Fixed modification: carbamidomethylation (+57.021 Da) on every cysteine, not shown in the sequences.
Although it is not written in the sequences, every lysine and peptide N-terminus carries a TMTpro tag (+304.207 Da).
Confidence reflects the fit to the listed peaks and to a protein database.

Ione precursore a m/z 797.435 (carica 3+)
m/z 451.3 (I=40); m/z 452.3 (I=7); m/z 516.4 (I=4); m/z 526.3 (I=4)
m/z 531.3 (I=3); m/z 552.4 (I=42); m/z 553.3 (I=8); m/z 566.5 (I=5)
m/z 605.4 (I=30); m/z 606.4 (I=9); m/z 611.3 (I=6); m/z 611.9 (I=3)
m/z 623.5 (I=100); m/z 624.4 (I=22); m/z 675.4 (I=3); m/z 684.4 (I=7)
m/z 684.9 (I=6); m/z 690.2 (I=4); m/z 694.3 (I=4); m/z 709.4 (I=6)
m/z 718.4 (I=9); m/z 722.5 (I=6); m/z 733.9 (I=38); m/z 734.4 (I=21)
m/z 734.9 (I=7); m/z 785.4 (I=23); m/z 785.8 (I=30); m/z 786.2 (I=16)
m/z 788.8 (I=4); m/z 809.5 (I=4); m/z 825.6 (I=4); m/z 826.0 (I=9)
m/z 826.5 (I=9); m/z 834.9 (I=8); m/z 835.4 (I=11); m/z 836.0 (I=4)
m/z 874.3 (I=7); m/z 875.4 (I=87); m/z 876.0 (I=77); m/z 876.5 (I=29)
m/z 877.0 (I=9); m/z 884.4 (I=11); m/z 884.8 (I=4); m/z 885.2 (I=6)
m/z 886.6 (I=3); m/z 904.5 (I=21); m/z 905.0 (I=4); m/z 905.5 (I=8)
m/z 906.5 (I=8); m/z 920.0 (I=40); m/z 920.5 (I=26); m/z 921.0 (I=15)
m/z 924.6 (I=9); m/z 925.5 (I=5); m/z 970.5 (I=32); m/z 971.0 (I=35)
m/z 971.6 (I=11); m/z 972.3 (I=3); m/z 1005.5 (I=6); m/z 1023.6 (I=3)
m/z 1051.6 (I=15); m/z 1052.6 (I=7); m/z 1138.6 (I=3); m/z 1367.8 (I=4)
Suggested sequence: GENLWFSTQVDSVATK
Posterior probability: 0.99
PTMs: only the fixed ones | Formula: C95[13C]14H170N22[15N]4O33 | Calculated monoisotopic mass: 2389.2775 Da | Intensity explained: 57% | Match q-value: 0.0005 | Order taken from the database: G1-L4, T8-Q9
Fragment annotation: y1 = 451.3, y1 13C = 452.3, y2 = 552.4, y2 13C = 553.3, b3 or y3-18 = 605.4, y3 = 623.5, y3 13C = 624.4, b9-18^2+ = 675.4, b9^2+ = 684.4, b4 = 718.4, y4 = 722.5, b10^2+ = 733.9, y5 = 809.5, b12-18^2+ = 826.0, b12^2+ = 834.9, b13-18^2+ = 875.4, b13^2+ = 884.4, b5 = 904.5, b14^2+ = 920.0, y6 = 924.6, y6 13C = 925.5, b15^2+ = 970.5, y7 = 1023.6, b6 = 1051.6, b6 13C = 1052.6, b7 = 1138.6, b9 = 1367.8

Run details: Sample source (organism): Macaca mulatta. Conditions of this sample: run type: fraction series; material: seminal fluid; mixed conditions: pre-THC, moderate THC, heavy THC and post-discontinuation samples plus pooled reference. Proteolysis: trypsin. Measurements were performed with Orbitrap Fusion as the instrument. Fragment tolerance: 0.5 m/z.